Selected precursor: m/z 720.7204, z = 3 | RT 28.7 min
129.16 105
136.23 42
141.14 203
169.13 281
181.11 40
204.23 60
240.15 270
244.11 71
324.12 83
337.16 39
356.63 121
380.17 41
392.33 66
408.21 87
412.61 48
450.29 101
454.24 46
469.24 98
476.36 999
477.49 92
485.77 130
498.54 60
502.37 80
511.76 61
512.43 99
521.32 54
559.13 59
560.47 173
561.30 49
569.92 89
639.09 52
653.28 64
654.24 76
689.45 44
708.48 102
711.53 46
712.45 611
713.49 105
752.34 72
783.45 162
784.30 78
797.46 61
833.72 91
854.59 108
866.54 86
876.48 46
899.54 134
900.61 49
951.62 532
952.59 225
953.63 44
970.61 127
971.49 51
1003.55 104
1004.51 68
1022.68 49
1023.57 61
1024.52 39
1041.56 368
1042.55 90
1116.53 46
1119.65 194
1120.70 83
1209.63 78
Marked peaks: y2 +PK = 244.11; y8 = 712.45; y9 +A = 783.45; y9 2+ = 392.33; y10 +A = 854.59; y11 +P = 951.62; y11 2+ = 476.36; y12 +A = 1022.68; y12 2+ = 511.76; y13 +P = 1119.65; y13 2+ = 560.47; b9 = 899.54; b9 2+ = 450.29; b10 +A = 970.61; b10 2+ = 485.77; b11 +A = 1041.56; b11 2+ = 521.32; b12 2+ +P = 569.92; b13 +A = 1209.63; b15 2+ +PA = 689.45; y1-H2O = 129.16; b11-H2O = 1023.57; y8 13C = 713.49; y9 13C = 784.30; b9 13C = 900.61; b10 13C = 971.49; b11 13C = 1042.55; y13 13C = 1120.70
Best match: KLEQQGSAGAAPAPAAPAASAAPK, probability 90%
Modified residues: none
Calculated monoisotopic mass: 2159.1335 Da
Explained intensity: 60%
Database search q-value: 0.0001

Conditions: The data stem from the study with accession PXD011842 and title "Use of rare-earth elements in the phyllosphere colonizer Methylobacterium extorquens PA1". The sample was prepared from Methylorubrum extorquens PA1. Experimental condition: strain: PA1; material: bacterial cells; setting: in planta (Arabidopsis thaliana phyllosphere). Proteolysis: trypsin. MS instrument: Orbitrap Fusion | fragmentation: HCD. Fragment tolerance: 0.5 m/z.